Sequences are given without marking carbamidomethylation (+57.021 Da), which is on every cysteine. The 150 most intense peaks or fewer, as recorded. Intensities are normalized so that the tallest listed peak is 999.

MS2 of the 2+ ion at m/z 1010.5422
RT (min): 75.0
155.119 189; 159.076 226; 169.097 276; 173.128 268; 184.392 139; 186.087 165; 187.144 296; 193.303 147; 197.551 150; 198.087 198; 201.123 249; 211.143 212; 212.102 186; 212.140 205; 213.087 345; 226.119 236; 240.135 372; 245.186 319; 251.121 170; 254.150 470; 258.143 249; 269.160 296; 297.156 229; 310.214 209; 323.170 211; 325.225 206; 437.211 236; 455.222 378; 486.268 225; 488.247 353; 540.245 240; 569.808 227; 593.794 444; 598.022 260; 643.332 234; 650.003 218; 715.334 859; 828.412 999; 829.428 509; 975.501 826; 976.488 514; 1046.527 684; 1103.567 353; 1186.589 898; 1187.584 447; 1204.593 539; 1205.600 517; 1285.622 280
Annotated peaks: 245.186 is y2 +IL, 486.268 is b5, 715.334 is b7 +ND, 828.412 is b8 +I, 975.501 is b9 +F, 1046.527 is b10 +A, 1103.567 is b11 +G, 1204.593 is b12 +T, 169.097 is b2-NH3, 297.156 is b3-NH3, 1186.589 is b12-H2O, 593.794 is b12-H2O²⁺, 643.332 is b13-H2O²⁺, 829.428 is b18-NH3²⁺, 159.076 is internal GT, 173.128 is internal TV-CO, 186.087 is internal GQ, 201.123 is internal TV, 240.135 is internal GTV-H2O, 258.143 is internal GTV, 1187.584 is b12-H2O M+1, 1205.600 is b12 M+1
Call: KGQTANDIFAGTVGGTVGTIL (prob. 90%)
Explained intensity: 60% | Cleavages seen: 8 of 20 | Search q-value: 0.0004 | From protein: Putative mitochondrial 2-oxodicarboxylate carrier (MMYC01_207535, A0A175VXQ0) | Protein positions: 202-222 | Neutral mass: 2019.070 Da | Specificity: one end was not made by the enzyme | Order taken from the database: K1-A5, N6-D7, V13-T19

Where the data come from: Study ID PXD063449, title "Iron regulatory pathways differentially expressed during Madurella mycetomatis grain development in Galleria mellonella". This one is from Madurella mycetomatis. Experimental condition: strain: MM55; material: mycelia; treatment: iron limitation; time: 7 days; medium: iron-deplete yeast nitrogen base with glucose and glutamine, pH 6.5; extract: SDS lysate, FASP tryptic digest. Cleaved with trypsin. Acquired on Q Exactive with HCD.